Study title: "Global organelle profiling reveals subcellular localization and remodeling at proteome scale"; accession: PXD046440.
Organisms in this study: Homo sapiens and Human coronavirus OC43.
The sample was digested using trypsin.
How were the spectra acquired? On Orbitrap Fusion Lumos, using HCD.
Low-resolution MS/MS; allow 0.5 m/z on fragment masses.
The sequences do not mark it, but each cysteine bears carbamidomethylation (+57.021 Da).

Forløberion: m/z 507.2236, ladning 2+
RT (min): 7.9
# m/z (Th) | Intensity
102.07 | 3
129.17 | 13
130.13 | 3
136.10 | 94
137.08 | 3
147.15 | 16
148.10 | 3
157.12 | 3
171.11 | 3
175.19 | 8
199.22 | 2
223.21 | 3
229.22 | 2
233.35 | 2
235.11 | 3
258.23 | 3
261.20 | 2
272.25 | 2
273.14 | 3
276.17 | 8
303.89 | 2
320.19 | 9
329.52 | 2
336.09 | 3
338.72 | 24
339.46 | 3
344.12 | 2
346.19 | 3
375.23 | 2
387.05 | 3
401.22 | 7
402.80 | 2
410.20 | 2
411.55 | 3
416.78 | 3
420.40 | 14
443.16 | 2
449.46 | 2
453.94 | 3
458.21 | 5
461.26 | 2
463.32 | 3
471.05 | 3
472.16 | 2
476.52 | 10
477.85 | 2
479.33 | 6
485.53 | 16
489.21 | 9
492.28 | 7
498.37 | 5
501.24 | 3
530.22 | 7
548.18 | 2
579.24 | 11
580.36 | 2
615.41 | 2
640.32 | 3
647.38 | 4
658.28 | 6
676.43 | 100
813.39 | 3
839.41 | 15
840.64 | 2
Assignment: SSYPSSEEK
ID confidence: 99%
Close rivals: none
Calculated mass: 1012.4349 Da
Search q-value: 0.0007
From protein: FYVE, RhoGEF and PH domain-containing protein 6 (FGD6, Q6ZV73)
Protein positions: 522-530
Residues the ladder does not order: S6-E7, E8-K9
Peak annotations:
mz,ion
129.17,y(1)-H2O
136.10,immonium Y
147.15,y(1) or a(2)
157.12,b(2)-H2O
175.19,b(2)
258.23,y(2)-H2O
276.17,y(2)
320.19,b(3)-H2O
338.72,y(6) 2+
420.40,y(7) 2+
492.28,y(4)
579.24,y(5)
580.36,y(5) iso1
658.28,y(6)-H2O
676.43,y(6)
839.41,y(7)